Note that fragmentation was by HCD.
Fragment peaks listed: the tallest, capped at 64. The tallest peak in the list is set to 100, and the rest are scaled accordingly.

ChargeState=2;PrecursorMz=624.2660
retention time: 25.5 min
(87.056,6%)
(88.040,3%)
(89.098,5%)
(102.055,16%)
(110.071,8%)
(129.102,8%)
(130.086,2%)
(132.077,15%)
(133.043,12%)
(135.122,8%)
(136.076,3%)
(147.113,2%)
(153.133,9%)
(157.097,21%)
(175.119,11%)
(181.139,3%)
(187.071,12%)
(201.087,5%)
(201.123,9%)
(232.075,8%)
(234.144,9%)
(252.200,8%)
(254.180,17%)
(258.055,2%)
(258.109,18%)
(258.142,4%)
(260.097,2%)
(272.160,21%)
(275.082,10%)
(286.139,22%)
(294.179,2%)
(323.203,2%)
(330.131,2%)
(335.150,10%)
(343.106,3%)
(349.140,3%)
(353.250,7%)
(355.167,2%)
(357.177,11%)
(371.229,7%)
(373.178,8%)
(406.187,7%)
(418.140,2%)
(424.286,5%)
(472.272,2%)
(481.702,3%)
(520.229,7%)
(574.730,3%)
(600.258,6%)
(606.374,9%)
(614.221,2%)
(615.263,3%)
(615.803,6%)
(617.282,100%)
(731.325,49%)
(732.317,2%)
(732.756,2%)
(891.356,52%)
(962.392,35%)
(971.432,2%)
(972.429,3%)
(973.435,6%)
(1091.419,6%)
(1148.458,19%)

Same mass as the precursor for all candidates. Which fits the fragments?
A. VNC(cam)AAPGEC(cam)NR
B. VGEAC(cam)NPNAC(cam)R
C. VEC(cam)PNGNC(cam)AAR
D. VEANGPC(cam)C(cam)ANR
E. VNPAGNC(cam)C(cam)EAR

VGEAC(cam)NPNAC(cam)R, labeled B. b and y ions with a match: 4 for A, 14 for B, 3 for C, 4 for D and 3 for E.

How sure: confident
Marked peaks:
* 175.12 = y_1
* 335.15 = y_2
* 406.19 = y_3
* 520.23 = y_4
* 617.28 = y_5
* 731.33 = y_6
* 891.36 = y_7
* 962.39 = y_8
* 481.70 = y_8++
* 1148.46 = y_10
* 574.73 = y_10++
* 157.10 = b_2
* 286.14 = b_3
* 357.18 = b_4
* 600.26 = y_5-NH3
* 614.22 = b_6-NH3
* 129.10 = a_2
* 258.14 = a_3
* 615.26 = parent-H2O++
* 187.07 = int. GE
* 201.09 = int. EA
* 232.08 = int. AC(cam)
* 258.11 = int. GEA
* 275.08 = int. C(cam)N
* 418.14 = int. GEAC(cam)
* 87.06 = immonium N
* 102.06 = immonium E
* 133.04 = immonium C(cam)